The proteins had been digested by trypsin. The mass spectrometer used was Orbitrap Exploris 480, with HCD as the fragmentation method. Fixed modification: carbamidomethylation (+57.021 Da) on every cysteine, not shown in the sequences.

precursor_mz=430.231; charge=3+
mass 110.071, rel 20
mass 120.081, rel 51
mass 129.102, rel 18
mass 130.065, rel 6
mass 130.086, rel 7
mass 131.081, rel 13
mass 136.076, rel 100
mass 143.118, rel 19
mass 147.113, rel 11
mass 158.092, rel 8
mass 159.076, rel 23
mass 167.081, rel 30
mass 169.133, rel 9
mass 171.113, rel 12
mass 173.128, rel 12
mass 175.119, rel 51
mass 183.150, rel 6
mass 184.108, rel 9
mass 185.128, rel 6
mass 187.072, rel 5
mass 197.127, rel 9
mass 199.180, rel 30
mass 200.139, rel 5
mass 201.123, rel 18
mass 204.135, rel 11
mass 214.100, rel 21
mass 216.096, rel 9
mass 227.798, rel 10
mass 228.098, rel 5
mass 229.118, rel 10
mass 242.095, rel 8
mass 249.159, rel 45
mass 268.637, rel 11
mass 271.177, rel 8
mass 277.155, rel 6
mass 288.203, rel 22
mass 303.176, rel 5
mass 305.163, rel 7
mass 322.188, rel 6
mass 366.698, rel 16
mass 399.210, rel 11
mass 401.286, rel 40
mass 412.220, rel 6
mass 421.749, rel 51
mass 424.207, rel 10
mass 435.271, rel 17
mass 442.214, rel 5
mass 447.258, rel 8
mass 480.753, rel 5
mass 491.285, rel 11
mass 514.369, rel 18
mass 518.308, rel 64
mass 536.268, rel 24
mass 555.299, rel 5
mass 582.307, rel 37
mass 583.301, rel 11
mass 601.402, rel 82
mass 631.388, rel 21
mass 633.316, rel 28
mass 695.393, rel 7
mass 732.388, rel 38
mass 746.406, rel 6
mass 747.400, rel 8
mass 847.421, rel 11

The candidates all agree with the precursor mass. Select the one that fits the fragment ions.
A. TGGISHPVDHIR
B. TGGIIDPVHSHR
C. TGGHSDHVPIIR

B; TGGIIDPVHSHR. Totals of matched b and y ions: 5 for A, 11 for B and 5 for C.

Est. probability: 99%
Annotation:
110.071	immonium H
131.081	a2
158.092	y1-NH3
159.076	b2
175.119	y1
216.096	b3
268.637	y4^2
366.698	y6^2
399.210	y3
424.207	y7^2
480.753	y8^2
536.268	y4
732.388	y6
847.421	y7